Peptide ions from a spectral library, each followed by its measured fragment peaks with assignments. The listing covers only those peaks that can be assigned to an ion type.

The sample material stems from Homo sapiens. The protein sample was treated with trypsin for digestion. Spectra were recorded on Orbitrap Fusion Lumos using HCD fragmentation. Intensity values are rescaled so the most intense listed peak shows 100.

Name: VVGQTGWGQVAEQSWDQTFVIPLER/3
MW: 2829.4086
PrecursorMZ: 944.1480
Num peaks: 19
120.080 15 imm F
159.091 15 imm W
175.118 12 y1
199.143 7 b2
329.145 6 int AEQ
514.298 100 y4
627.382 23 y5
726.450 30 y6
873.518 34 y7
913.452 6 b9
974.567 22 y8
1012.519 6 b10
1083.556 7 b11
1102.618 10 y9
1103.623 10 y9 M+1
1217.649 13 y10
1218.652 15 y10 M+1
1403.724 6 y11
1404.722 8 y11 M+1
Match probability: 0.99

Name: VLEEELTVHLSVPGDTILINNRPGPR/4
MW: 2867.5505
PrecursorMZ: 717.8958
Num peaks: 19
185.165 62 a2
213.160 34 b2
215.139 6 int LT
243.134 8 int LE
507.282 15 y14 3+
625.869 8 y11 2+
652.698 13 y18 3+
711.894 6 y13 2+
760.420 51 y14 2+
800.113 10 y22 3+
809.954 6 y15 2+
843.124 29 y23 3+
853.470 46 y16 2+
886.140 100 y24 3+
910.013 29 y17 2+
923.834 34 y25 3+
978.541 46 y18 2+
1028.078 15 y19 2+
1078.602 11 y20 2+
Match probability: 0.99

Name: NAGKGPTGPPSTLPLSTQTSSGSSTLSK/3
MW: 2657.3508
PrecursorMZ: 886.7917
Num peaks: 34
129.102 6 y1-H2O
158.092 11 a2
183.149 14 int LP-CO
186.087 13 b2
211.144 13 int LP
234.144 10 y2
298.176 10 int PLS
524.264 27 b12-H2O 2+
527.281 7 int PLSTQ
580.806 9 b13-H2O 2+
589.812 10 b13 2+
626.326 10 b7
679.362 16 y7
683.346 11 b8
731.872 14 y15-H2O 2+
740.877 54 y15 2+
766.393 24 y8
853.426 41 y9
954.474 65 y10
964.485 6 b11
988.513 6 y20 2+
1047.520 14 b12-H2O
1065.522 26 b12
1082.531 21 y11
1160.605 14 b13-H2O
1178.615 75 b13
1183.579 31 y12
1252.599 6 y13-H2O
1270.609 46 y13
1383.696 11 y14
1388.750 9 b15
1462.736 12 y15-H2O
1475.788 7 b16
1480.747 100 y15
Match probability: 0.99